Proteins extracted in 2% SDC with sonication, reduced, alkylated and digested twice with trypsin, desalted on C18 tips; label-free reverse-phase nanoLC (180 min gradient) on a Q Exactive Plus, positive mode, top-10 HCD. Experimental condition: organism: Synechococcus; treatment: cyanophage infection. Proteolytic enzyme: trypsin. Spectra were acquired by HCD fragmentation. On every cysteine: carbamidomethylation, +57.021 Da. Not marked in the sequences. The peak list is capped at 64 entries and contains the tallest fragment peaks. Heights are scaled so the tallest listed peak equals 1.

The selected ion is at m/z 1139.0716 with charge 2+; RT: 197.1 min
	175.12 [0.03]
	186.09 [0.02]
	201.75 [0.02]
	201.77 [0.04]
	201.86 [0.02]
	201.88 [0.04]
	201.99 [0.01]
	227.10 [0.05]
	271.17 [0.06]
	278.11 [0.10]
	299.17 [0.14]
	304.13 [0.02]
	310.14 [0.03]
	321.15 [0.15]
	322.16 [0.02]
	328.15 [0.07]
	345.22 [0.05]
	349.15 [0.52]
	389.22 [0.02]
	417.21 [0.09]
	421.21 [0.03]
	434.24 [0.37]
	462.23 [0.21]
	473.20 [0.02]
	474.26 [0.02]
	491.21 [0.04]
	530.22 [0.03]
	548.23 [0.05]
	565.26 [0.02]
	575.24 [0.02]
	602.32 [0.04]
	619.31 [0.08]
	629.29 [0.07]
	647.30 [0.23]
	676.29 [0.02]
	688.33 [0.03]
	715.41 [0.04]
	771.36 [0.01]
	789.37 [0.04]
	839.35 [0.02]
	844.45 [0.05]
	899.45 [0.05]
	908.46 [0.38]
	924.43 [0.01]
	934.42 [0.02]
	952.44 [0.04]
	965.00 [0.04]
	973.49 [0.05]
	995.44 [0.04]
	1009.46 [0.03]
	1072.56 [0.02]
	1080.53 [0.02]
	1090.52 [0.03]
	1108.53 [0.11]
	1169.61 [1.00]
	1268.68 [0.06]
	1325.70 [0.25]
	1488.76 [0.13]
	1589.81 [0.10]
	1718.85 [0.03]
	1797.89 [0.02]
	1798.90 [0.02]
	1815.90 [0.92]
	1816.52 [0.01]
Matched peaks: 175.12 is y(1) +R, 345.22 is y(3) +GI, 474.26 is y(4) +E, 602.32 is y(5) +Q, 715.41 is y(6) +I, 844.45 is y(7) +E, 973.49 is y(8) +E, 1072.56 is y(9) +V, 1169.61 is y(10) +P, 1268.68 is y(11) +V, 1325.70 is y(12) +G, 1488.76 is y(13) +Y, 1589.81 is y(14) +T, 1718.85 is y(15) +E, 1815.90 is y(16) +P, 908.46 is y(16)^2, 965.00 is y(17)^2 +I, 278.11 is b(3) +YGG, 349.15 is b(4) +A, 462.23 is b(5) +I, 688.33 is b(7) +PE, 789.37 is b(8) +T, 952.44 is b(9) +Y, 1009.46 is b(10) +G, 1108.53 is b(11) +V, 271.17 is y(2)-17, 1797.89 is y(16)-18, 899.45 is y(16)-18^2, 771.36 is b(8)-18, 934.42 is b(9)-18, 1090.52 is b(11)-18, 321.15 is a(4), 434.24 is a(5), 1080.53 is a(11), 186.09 is int GGA, 227.10 is int PE, 299.17 is int GGAI, 310.14 is int PET-18, 328.15 is int PET, 417.21 is int YGVP, 421.21 is int TYGV, 491.21 is int PETY, 548.23 is int PETYG, 647.30 is int PETYGV, 1798.90 is y(16)-18 M+1
Peptide candidates: {"YGGAIPETYGVPVEEIQEGIR": "very high"}
PTMs: none; Calculated monoisotopic mass: 2276.1325 Da; Error: -1.7 ppm; Share of listed intensity explained: 91%; Cleavages seen: 17 of 20; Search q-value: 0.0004